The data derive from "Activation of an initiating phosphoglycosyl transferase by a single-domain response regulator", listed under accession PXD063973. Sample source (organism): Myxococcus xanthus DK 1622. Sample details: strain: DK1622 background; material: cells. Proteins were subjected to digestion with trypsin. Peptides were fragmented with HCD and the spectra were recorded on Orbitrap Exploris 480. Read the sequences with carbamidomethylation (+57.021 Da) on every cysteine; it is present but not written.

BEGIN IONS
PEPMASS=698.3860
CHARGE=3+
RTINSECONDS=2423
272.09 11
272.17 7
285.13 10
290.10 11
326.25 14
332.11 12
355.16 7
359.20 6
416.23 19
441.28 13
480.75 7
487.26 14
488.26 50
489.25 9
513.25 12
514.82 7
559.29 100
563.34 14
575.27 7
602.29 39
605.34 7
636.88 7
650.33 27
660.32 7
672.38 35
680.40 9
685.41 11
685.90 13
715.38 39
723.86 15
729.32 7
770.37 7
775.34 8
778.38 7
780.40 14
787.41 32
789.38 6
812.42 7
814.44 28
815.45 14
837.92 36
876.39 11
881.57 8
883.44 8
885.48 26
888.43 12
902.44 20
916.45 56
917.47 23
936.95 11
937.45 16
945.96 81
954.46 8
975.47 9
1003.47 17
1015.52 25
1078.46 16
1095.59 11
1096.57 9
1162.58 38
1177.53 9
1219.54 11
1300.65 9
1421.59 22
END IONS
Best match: LLVPDAAMGLNLAVLDAGSPR
How sure: 99%
Next best: none in contention
Calculated monoisotopic mass: 2092.1351 Da
Precursor error: +0.5 ppm
Explained intensity: 18%
Backbone bonds with an ion: 11 of 20
Observed mass: 2092.136 Da
Residues whose order the peaks leave open: L1-V3, P4-A7, M8-N11, P20-R21
Ion assignments: 272.17 = y2, 326.25 = b3, 359.20 = y3, 416.23 = y4, 487.26 = y5, 602.29 = y6, 680.40 = b7, 715.38 = y7, 814.44 = y8, 885.48 = y9, 1095.59 = b11
Apparently also in the isolation window: SDSEDLFHFVEDIANQAR [z=3] - 290.10 = b3, 488.26 = y4, 559.29 = y5, 672.38 = y6, 787.41 = y7, 916.45 = y8, 1015.52 = y9, 1078.46 = b9, 1162.58 = y10, 1421.59 = b12